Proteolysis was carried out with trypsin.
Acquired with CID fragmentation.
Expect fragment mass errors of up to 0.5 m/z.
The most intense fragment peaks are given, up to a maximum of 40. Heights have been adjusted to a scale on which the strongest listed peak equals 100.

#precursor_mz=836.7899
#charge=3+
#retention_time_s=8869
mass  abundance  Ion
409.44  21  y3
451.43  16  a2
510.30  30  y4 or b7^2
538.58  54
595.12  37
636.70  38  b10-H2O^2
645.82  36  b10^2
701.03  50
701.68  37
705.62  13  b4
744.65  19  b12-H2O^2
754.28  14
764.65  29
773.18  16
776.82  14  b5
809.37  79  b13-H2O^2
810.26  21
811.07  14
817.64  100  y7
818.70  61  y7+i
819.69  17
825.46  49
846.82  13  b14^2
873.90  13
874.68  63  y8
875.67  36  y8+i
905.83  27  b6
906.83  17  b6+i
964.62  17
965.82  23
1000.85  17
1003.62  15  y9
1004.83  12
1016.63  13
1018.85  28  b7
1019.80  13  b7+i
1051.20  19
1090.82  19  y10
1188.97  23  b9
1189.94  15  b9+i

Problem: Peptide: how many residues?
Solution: 21 residues long.

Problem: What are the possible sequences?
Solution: [TMTpro]-SSLLAEIGLTESEGPPLTSFR
Match probability: 0.99

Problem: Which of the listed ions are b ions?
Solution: b4, b5, b6, b7, b9, b10 and b14.